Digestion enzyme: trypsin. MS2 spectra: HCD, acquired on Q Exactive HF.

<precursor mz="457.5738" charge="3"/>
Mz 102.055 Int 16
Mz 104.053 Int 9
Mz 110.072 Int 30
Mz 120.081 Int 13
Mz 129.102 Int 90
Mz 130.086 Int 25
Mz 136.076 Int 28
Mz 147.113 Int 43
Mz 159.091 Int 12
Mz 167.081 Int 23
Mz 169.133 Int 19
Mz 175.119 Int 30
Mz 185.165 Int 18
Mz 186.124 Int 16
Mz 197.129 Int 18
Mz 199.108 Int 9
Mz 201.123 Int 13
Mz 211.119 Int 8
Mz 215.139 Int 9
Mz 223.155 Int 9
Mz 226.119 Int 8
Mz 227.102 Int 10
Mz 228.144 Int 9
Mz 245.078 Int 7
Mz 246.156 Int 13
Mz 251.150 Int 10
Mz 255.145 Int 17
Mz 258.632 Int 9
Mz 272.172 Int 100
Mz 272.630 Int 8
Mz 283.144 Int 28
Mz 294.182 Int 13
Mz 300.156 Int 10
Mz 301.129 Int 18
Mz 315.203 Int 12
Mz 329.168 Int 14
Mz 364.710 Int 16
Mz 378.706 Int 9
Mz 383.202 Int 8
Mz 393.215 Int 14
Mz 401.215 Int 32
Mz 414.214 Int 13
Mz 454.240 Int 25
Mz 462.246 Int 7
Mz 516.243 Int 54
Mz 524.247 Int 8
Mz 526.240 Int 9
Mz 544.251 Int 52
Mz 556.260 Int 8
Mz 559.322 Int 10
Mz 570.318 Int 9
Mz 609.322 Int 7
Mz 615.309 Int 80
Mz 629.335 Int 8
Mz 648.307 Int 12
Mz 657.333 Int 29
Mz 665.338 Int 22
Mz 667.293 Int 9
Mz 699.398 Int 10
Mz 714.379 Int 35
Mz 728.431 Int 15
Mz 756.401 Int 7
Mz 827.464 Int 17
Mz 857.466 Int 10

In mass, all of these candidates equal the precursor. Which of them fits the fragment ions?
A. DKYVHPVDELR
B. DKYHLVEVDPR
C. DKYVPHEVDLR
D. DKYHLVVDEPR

D, which is DKYHLVVDEPR. Ion types: b and y; matched: 1 for A, 11 for B, 1 for C and 13 for D.

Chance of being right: 99%
Annotation: y2+ (272.172), y5+ (615.309), y4+ (516.243), b4+ (544.251), y6+ (714.379), y3+ (401.215), y1+ (175.119), Imm-H (110.072), b5+ (657.333), Imm-Y (136.076), internal YH (301.129), y7+ (827.464), y2-NH3+ (255.145), Imm-E (102.055), b5++ (329.168), internal YHL (414.214), internal HL (251.150), b2-NH3+ (227.102), internal HL-CO (223.155), b4-H2O+ (526.240), b6++ (378.706), y3-H2O+ (383.202), b4++ (272.630), b2-H2O+ (226.119), b6+ (756.401), internal DE (245.078)